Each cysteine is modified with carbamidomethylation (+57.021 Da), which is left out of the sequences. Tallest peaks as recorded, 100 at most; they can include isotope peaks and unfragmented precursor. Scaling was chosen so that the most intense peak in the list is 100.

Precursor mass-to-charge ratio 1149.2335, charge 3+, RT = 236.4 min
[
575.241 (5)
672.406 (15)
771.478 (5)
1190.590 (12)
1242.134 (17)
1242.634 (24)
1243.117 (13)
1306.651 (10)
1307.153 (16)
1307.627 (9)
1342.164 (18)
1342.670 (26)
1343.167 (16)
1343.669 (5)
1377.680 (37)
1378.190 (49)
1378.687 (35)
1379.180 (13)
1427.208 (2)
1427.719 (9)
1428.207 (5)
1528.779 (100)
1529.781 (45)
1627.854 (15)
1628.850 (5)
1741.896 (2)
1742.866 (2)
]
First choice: TTGFDAVAAEGGSAAVEAVGAAHNAGISAFVGEELAK (toss-up, 60%)
Observed mass: 3444.679 Da
Fragment matches: {"575.241": "b6-H2O", "1242.134": "y27²⁺", "1242.634": "y27²⁺ 13C", "1306.651": "y28²⁺", "1307.153": "y28²⁺ 13C", "1342.164": "y29²⁺", "1342.670": "y29²⁺ 13C", "1343.167": "y29²⁺ 13C2", "1343.669": "y29²⁺ 13C3", "1377.680": "y30²⁺", "1378.190": "y30²⁺ 13C", "1378.687": "y30²⁺ 13C2", "1379.180": "y30²⁺ 13C3", "1427.208": "y31²⁺", "1741.896": "y18"}

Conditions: The sample was sourced from Pseudomonas putida KT2440. The sample: strain: PaW85 (KT2440 isogenic); material: whole cells; genotype: truA deletion; medium: M9 glucose + casamino acids; time: mid-log phase. The digestion used trypsin. Instrument: LTQ Orbitrap XL.